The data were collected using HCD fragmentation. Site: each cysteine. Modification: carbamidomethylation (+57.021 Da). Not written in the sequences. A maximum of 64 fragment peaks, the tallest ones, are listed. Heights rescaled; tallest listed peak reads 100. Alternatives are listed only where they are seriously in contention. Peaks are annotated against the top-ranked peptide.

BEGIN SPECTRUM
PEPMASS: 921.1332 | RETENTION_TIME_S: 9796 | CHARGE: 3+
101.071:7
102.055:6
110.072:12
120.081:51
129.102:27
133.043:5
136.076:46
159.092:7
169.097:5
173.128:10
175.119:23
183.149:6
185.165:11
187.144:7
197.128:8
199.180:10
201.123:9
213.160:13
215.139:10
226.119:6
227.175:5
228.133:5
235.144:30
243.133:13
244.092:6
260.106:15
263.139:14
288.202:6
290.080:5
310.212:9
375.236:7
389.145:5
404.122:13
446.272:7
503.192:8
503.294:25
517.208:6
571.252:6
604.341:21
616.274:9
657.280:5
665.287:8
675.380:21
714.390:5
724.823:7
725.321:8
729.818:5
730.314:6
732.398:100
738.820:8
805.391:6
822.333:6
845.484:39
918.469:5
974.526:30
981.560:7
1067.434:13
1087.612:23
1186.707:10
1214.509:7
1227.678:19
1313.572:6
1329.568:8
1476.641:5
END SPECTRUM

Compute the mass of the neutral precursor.
Neutral mass: 2760.378 Da; formula: (m/z − 1.00728) × 3.

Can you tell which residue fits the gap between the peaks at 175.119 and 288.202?
The gap equals 113.083 and corresponds to leucine or isoleucine (L/I), which has a residue mass of 113.084.

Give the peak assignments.
y8 at 732.398 | Imm-F at 120.081 | Imm-Y at 136.076 | y9 at 845.484 | y10 at 974.526 | a2 at 235.144 | y5 at 503.294 | y1 at 175.119 | y11 at 1087.612 | y6 at 604.341 | y7 at 675.380 | b2 at 263.139 | internal-LE at 243.133 | internal-VL at 213.160 | Imm-H at 110.072 | internal-VL-CO at 185.165 | internal-LE-CO at 215.139 | internal-SL-CO at 173.128 | internal-SL at 201.123 | b13++ at 665.287 | b13 at 1329.568 | b14++ at 738.820 | y4 at 446.272 | y3 at 375.236 | Imm-Q at 101.071 | y2 at 288.202 | Imm-E at 102.055 | b14-NH3++ at 730.314 | b14 at 1476.641 | b14-H2O++ at 729.818 | y8-H2O at 714.390

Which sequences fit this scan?
#1 YVGSTPHGTEQGDFVVLELGATGASLR - 0.99

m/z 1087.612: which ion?
What appears at m/z 1087.612 is y11, namely the last 11 residues (LELGATGASLR), charge 1+.